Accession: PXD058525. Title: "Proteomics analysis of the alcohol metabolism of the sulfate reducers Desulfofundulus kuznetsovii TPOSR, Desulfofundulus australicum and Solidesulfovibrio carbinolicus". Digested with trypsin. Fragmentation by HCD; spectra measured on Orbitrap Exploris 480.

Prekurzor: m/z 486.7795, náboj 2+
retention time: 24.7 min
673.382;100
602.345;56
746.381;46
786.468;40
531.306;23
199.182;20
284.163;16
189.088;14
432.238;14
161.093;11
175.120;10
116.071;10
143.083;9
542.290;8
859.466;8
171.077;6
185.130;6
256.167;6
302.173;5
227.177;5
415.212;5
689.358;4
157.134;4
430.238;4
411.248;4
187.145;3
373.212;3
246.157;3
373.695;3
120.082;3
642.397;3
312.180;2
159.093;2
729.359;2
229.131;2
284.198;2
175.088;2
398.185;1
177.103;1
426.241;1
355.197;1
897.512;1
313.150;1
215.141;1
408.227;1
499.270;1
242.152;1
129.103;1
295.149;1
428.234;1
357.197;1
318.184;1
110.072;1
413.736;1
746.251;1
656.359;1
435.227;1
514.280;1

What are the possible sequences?
LLGFMVHR
Est. probability: 99%

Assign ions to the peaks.
110.072 (imm H), 120.082 (imm F), 175.120 (y1), 199.182 (a2), 227.177 (b2), 284.198 (b3), 312.180 (y2), 318.184 (int LGF), 373.695 (y6++), 411.248 (y3), 430.238 (y7++), 542.290 (y4), 689.358 (y5), 729.359 (y6-NH3), 746.381 (y6), 859.466 (y7)
Probable co-eluting peptide: STIAAVWAR, 2+, precursor 487.78. Ions: 189.088 (b2), 246.157 (y2), 302.173 (b3), 373.212 (b4), 432.238 (y3), 531.306 (y4), 602.345 (y5), 673.382 (y6), 786.468 (y7)